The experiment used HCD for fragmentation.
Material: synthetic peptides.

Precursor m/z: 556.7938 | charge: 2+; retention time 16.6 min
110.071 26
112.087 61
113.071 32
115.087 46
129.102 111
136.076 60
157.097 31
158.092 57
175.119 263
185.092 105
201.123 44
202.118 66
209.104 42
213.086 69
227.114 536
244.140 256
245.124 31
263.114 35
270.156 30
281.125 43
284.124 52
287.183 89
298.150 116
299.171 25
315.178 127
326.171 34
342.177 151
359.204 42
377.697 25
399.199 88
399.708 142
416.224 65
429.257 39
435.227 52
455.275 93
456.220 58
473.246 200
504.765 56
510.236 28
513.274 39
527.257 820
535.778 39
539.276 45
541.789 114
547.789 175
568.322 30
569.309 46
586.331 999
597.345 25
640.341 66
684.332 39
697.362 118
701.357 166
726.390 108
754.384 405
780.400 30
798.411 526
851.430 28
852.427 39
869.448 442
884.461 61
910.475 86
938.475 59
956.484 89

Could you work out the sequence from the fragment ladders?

The precursor m/z of 556.7938 at charge 2+ translates to a neutral mass of 1111.573 Da.

From a start of water plus a proton (19.018), the y ions read from the C-terminal end:
y1 175.119: +156.101 = R
y3 359.204: +184.085 = possibly P + S (order not shown)
y4 416.224: +57.020 = G
y5 473.246: +57.022 = G
y6 586.331: +113.085 = L/I
y7 701.357: +115.026 = D
y8 798.411: +97.054 = P
y9 869.448: +71.037 = A
Between the last y ion and the whole peptide (MH+): 243.13 = possibly D + K, or R + S (order not shown)

b series (read from the N-terminus; start 1.007, a proton):
b2 244.140: +243.133 = possibly D + K, or R + S (order not shown)
b3 315.178: +71.038 = A
b5 527.257: +212.079 = possibly D + P (order not shown)
b6 640.341: +113.084 = L/I
b7 697.362: +57.021 = G
b8 754.384: +57.022 = G
b9 851.430: +97.046 = P
b10 938.475: +87.045 = S
Spacing between the final b ion and MH+ minus water: 156.09 = R

Partial sequence: (243.133 Da)APDLGGPSR. Each L may be isoleucine.

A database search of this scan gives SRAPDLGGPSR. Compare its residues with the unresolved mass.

The gap of 243.133 is SR, calculated 243.133.
Calculated mass 1111.573 Da; observed 1111.573 Da.

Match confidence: 99%
Peaks accounted for:
y6: 586.331
b5: 527.257
b2-NH3: 227.114
y8: 798.411
y9: 869.448
b8: 754.384
y1: 175.119
b2: 244.140
y5: 473.246
precursor-H2O^2+: 547.789
y7: 701.357
y3-NH3: 342.177
y8^2+: 399.708
b3: 315.178
b7: 697.362
b3-NH3: 298.150
a8: 726.390
internal PS: 185.092
a3: 287.183
y4-NH3: 399.199
a10: 910.475
internal PD: 213.086
b6: 640.341
y4: 416.224
immonium R-NH3: 112.087
b10: 938.475
y5-NH3: 456.220
y1-NH3: 158.092
y10-NH3^2+: 504.765
y9^2+: 435.227
internal APD: 284.124
y6-NH3: 569.309
y3: 359.204
y7-NH3: 684.332
y10^2+: 513.274
y9-NH3: 852.427
internal PDL: 326.171
internal PS-CO: 157.097
y2-NH3: 245.124
y6-H2O: 568.322
y8-H2O: 780.400
b9: 851.430
b8^2+: 377.697